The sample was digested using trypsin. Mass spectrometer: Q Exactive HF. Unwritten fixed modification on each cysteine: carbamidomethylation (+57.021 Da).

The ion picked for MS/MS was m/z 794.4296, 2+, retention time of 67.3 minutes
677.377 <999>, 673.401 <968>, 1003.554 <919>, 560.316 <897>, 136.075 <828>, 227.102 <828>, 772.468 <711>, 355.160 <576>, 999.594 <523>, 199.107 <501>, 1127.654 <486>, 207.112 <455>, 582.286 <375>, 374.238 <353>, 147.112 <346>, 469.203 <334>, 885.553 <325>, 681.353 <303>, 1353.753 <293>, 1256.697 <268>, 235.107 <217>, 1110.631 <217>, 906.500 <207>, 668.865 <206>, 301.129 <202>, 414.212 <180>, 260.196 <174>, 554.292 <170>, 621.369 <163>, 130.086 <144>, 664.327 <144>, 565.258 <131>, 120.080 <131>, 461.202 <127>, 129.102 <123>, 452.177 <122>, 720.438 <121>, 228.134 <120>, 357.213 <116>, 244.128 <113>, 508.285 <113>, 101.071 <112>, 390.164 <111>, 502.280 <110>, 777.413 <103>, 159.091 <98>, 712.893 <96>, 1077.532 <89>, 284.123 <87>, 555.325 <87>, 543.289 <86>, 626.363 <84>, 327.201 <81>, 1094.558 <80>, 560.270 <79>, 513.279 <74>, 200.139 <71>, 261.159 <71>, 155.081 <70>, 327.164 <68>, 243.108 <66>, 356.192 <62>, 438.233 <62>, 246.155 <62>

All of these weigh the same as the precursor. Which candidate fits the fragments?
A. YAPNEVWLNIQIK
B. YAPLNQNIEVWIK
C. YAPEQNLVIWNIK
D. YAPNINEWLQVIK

Which one? C, YAPEQNLVIWNIK. The b and y ion matches total 7 for A, 7 for B, 15 for C and 7 for D.

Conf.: 99%
Identified fragments: 147.11 (y1) | 260.20 (y2) | 374.24 (y3) | 560.32 (y4) | 673.40 (y5) | 772.47 (y6) | 885.55 (y7) | 999.59 (y8) | 1127.65 (y9) | 1256.70 (y10) | 1353.75 (y11) | 677.38 (y11^2+) | 712.89 (y12^2+) | 235.11 (b2) | 461.20 (b4) | 129.10 (y1-H2O) | 130.09 (y1-NH3) | 357.21 (y3-NH3) | 543.29 (y4-NH3) | 1110.63 (y9-NH3) | 668.87 (y11-NH3^2+) | 207.11 (a2) | 199.11 (internal PE-CO) | 200.14 (internal NL-CO) | 227.10 (internal PE) | 228.13 (internal NL) | 243.11 (internal QN) | 301.13 (internal WN) | 327.20 (internal NLV) | 355.16 (internal PEQ) | 356.19 (internal QNL) | 414.21 (internal IWN) | 469.20 (internal PEQN) | 513.28 (internal VIWN) | 582.29 (internal PEQNL) | 681.35 (internal PEQNLV) | 101.07 (immonium Q) | 136.08 (immonium Y) | 159.09 (immonium W)